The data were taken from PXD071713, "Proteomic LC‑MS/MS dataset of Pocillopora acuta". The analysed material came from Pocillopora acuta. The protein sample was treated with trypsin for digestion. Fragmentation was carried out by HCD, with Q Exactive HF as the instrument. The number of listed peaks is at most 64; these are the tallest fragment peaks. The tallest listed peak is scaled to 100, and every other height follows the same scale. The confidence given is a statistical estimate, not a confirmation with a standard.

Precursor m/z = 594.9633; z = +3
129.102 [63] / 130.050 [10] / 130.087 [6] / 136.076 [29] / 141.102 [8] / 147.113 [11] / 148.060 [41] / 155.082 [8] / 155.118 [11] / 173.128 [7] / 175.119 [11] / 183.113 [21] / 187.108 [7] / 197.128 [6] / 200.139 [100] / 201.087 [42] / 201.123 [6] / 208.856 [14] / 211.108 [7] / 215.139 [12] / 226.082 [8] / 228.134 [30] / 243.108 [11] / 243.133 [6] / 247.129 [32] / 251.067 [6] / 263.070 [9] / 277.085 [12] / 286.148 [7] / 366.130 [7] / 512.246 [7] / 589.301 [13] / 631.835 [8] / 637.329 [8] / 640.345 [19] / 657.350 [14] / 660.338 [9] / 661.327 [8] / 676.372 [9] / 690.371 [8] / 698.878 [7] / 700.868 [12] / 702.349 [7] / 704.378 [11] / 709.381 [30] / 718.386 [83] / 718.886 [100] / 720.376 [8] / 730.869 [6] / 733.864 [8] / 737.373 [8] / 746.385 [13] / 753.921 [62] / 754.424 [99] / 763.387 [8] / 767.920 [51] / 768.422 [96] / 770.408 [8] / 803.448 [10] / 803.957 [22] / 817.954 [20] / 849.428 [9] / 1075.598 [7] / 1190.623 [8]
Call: NLNQGGHKIGLGLDM(ox)EA
Estimated probability: 60%
Lower-ranked matches: none found
Peak assignments:
200.139  a2
201.087  y2-H2O
211.108  b2-NH3
228.134  b2
366.130  y3
589.301  precursor-NH3 3+
700.868  b14-NH3 2+
709.381  b14 2+
849.428  b8